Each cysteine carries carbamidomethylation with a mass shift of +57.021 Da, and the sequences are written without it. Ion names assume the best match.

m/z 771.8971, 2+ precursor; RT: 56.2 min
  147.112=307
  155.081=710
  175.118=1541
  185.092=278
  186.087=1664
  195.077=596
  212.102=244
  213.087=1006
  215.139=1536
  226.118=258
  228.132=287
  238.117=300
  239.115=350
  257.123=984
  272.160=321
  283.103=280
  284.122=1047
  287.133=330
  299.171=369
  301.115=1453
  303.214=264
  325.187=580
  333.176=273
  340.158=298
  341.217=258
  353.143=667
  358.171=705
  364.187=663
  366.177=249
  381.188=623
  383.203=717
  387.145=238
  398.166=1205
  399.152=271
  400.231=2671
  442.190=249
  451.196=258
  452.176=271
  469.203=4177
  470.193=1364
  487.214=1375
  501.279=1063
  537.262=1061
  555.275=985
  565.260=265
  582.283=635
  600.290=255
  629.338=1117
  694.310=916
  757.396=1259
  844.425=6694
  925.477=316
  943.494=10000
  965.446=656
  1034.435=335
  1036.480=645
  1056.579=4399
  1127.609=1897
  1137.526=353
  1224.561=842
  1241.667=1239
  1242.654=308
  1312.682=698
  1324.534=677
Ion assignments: y1 175.118, internal AN 186.087, b2-H2O 213.087, internal PQ 226.118, internal QQ 257.123, b3-H2O 284.122, internal TAN 287.133, internal NAI 299.171, internal QQT-H2O 340.158, internal QQT 358.171, y3-NH3 383.203, b4-H2O 398.166, b4-NH3 399.152, y3 400.231, b5-H2O 469.203, b5-NH3 470.193, b5 487.214, y4 501.279, b6-H2O 582.283, b6 600.290, y5 629.338, y6 757.396, y7 844.425, y8-H2O 925.477, y8 943.494, y9 1056.579, y10 1127.609, y11 1241.667, y12 1312.682
Possible peptides:
#1 ETANAIVSQQTPQR, 99%
Modified residues: none
Formula: C63H107N21O24
Monoisotopic mass: 1541.7798 Da
Precursor error: -0.1 ppm
Cleavages seen: 11 of 13
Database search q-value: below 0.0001
Measured neutral mass: 1541.780 Da
Order not fixed by the main ion series: E1-T2, P12-Q13

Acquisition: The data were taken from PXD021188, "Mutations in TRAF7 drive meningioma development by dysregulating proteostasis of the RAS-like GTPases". Species sampled: Homo sapiens. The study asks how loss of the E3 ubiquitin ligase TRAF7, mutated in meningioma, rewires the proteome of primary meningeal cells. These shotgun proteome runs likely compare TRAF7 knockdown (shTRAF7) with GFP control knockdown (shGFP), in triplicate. Recorded for this sample: material: primary meningeal cells; extract: tryptic digest, total proteome. The enzyme used for digestion was trypsin. Tandem mass spectra were obtained on Q Exactive HF.